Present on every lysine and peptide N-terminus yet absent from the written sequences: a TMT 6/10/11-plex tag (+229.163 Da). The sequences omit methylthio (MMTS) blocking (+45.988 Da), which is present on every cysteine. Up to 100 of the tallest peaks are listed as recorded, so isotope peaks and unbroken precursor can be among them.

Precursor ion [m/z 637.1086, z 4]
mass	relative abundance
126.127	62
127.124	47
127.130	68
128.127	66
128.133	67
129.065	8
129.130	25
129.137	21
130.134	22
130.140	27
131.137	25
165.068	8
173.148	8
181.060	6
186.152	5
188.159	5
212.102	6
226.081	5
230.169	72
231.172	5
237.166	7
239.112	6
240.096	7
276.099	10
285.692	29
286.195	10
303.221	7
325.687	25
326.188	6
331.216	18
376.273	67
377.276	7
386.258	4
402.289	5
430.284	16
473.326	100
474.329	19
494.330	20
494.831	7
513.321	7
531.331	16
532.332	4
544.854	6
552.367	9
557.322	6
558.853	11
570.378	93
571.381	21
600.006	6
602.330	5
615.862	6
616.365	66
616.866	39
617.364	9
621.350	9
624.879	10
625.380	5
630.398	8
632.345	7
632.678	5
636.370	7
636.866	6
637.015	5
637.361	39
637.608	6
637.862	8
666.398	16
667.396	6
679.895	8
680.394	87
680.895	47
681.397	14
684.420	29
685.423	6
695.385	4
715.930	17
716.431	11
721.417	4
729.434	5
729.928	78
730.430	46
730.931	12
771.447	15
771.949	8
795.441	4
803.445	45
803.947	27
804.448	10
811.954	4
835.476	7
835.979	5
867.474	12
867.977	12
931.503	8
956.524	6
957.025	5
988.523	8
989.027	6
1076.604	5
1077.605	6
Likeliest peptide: TVTVKEDQVM(ox)QQNPPK
P(correct): 0.99
Mods: oxidation on M10; Chemical formula: C102[13C]12H192N25[15N]3O34S; Error: -5.4 ppm; Bond coverage: 15 of 15; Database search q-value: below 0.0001; Observed mass: 2544.405 Da
Marked peaks: y1 at 376.273; y2 at 473.326; y2(2+) at 237.166; y3 at 570.378; y3(2+) at 285.692; y4 at 684.420; b1 at 331.216; b2 at 430.284; b3 at 531.331; b4 at 630.398; b5(2+) at 494.330; b6(2+) at 558.853; b7(2+) at 616.365; b8(2+) at 680.394; b9(2+) at 729.928; b10(2+) at 803.445; b11(2+) at 867.474; b12(2+) at 931.503; b13(2+) at 988.523; y3-H2O at 552.367; b3-H2O at 513.321; b9-NH3(2+) at 721.417; a1 at 303.221; a2 at 402.289; internal NP at 212.102; internal M(ox)Q at 276.099; internal KED at 602.330; whole tag at 230.169; tag reporter at 126.127; tag reporter at 127.124; tag reporter at 127.130; tag reporter at 128.127; tag reporter at 128.133; tag reporter at 129.130; tag reporter at 129.137; tag reporter at 130.134; tag reporter at 130.140; tag reporter at 131.137; whole tag M+1 at 231.172; y3(2+) M+1 at 286.195; y1 M+1 at 377.276; y2 M+1 at 474.329; b5(2+) M+1 at 494.831; b3 M+1 at 532.332; y3 M+1 at 571.381; b7(2+) M+1 at 616.866; b7(2+) M+2 at 617.364; b8(2+) M+1 at 680.895; b8(2+) M+2 at 681.397; y4 M+1 at 685.423; b9(2+) M+1 at 730.430; b9(2+) M+2 at 730.931; b10(2+) M+1 at 803.947; b10(2+) M+2 at 804.448; b11(2+) M+1 at 867.977; b13(2+) M+1 at 989.027

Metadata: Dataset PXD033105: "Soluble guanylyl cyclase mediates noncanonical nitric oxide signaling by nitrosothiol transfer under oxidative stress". Species listed for the study: Mus musculus and Rattus norvegicus. Proteins were cut into peptides with trypsin. Tandem mass spectra were obtained on Q Exactive HF.